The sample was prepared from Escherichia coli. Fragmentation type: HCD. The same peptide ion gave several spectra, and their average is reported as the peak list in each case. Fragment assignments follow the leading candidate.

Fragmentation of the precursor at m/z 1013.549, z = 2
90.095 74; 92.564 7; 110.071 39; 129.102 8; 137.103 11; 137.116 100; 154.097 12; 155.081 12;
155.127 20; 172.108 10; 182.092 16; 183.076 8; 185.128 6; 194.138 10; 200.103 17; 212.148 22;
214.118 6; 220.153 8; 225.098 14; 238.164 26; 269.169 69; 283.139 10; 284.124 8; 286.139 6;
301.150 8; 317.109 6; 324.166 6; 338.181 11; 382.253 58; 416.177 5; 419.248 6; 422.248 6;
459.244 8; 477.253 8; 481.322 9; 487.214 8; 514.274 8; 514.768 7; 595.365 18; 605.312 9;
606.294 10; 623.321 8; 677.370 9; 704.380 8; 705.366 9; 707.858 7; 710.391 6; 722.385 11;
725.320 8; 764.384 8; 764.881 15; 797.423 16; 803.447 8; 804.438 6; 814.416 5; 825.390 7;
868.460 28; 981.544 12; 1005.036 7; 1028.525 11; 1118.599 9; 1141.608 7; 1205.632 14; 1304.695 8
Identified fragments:
  155.127 y1+
  212.148 y2+
  269.169 y3+
  382.253 y4+
  481.322 y5+
  595.365 y6+
  710.391 y7+
  797.423 y8+
  868.460 y9+
  981.544 y10+
  1118.599 y11+
  1205.632 y12+
  1304.695 y13+
  200.103 b2+
  301.150 b3+
  623.321 b6+
  722.385 b7+
  137.116 y1-H2O+
  194.138 y2-H2O+
  182.092 b2-H2O+
  183.076 b2-NH3+
  283.139 b3-H2O+
  284.124 b3-NH3+
  419.248 b4-H2O+
  477.253 b5-NH3+
  605.312 b6-H2O+
  606.294 b6-NH3+
  704.380 b7-H2O+
  705.366 b7-NH3+
  803.447 b8-H2O+
  804.438 b8-NH3+
  1028.525 b10-NH3+
  514.274 b10-H2O++
  514.768 b10-NH3++
  1141.608 b11-NH3+
  707.858 b14-NH3++
  764.384 b15-H2O++
  764.881 b15-NH3++
  814.416 b16-NH3++
  172.108 a2+
  1005.036 precursor-NH3++
  185.128 internal IA
  214.118 internal NV
  220.153 internal TK(+8.01)-H2O
  225.098 internal SH
  238.164 internal TK(+8.01)
  286.139 internal GEV
  317.109 internal SDN
  324.166 internal VSH
  338.181 internal SHI
  416.177 internal SDNV
  422.248 internal K(+8.01)GEV
  110.071 immonium H
Best candidate: QATK(+8.01)GEVVSHIASDNVLGGK(+8.01) (prob. 0.99)
Chemical formula: C73[13C]12H144N22[15N]4O30 | Backbone bonds with an ion: 16 of 19 | Protein match: Ribose import binding protein RbsB (rbsB, P02925) | Position in protein: 116-135 | Protein's organism: Escherichia coli | Residues whose order the peaks leave open: Q1-A2, K4-E6